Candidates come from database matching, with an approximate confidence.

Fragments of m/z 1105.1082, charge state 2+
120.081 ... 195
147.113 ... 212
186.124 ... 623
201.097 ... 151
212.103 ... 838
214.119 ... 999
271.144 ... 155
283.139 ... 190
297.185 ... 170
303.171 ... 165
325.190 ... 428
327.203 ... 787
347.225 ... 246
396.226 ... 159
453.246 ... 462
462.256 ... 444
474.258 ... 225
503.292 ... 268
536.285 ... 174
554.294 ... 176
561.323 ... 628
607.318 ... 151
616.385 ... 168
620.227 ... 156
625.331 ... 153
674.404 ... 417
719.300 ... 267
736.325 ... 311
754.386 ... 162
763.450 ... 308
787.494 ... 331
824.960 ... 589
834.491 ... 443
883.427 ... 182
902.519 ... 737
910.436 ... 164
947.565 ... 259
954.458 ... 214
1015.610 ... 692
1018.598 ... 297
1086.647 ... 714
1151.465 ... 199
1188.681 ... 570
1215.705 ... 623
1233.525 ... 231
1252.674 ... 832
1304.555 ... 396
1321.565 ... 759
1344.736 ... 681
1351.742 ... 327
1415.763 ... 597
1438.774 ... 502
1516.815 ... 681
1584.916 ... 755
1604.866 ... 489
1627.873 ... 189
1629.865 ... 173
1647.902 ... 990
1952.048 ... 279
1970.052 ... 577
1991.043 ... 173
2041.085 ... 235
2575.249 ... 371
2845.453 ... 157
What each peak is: 503.29 -> y5, 616.39 -> y6 +L, 763.45 -> y7 +F, 834.49 -> y8 +A, 947.57 -> y9 +L, 1018.60 -> y10 +A, 1252.67 -> y12 +SM[Oxidation], 1351.74 -> y13 +V, 1438.77 -> y14 +S, 824.96 -> y16++ +PL, 214.12 -> b2 +NV, 327.20 -> b3 +I, 1188.68 -> y12-CH4SO, 1584.92 -> y16-CH4SO, 186.12 -> a2, 120.08 -> F immonium
Rank 1: NVIFSPLSVSM[Oxidation]ALAFLSLGAR
Probability: 99%
Could also be: none
Mods: oxidation on M11
Formula: C101H165N25O28S
Monoisotopic mass: 2208.1977 Da
Precursor mass error: +1.9 ppm
Matched intensity: 31%
Cleavages seen: 12 of 20
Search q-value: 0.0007
Precursor neutral mass: 2208.202 Da
Order not shown by the fragments: N1-V2, F4-S5, P6-L7, S10-M11, S17-R21

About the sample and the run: The digesting enzyme was trypsin.